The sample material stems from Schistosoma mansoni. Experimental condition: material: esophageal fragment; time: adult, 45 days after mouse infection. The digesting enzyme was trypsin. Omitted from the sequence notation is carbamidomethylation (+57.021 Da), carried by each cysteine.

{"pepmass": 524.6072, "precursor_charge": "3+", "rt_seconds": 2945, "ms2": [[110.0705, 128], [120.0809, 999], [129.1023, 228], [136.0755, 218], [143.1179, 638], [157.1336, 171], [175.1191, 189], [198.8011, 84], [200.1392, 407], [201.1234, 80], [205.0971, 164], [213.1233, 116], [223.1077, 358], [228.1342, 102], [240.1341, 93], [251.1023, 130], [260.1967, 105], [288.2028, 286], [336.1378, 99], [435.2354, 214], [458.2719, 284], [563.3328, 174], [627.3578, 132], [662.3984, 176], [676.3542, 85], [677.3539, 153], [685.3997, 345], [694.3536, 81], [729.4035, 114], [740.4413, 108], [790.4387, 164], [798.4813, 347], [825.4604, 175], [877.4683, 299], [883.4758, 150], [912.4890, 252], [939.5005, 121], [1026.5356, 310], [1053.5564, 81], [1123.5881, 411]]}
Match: FGMLPSNYVKPYR
Confidence: 0.99
Mods: none | Molecular formula: C74H110N18O18S | Calculated mass: 1570.7966 Da | Error: +2.0 ppm | Bonds covered: 10 of 12 | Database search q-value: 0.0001
Marked peaks:
175.1191 → y1
435.2354 → y3
563.3328 → y4
662.3984 → y5
825.4604 → y6
939.5005 → y7
1026.5356 → y8
1123.5881 → y9
205.0971 → b2
336.1378 → b3
120.0809 → immonium F
136.0755 → immonium Y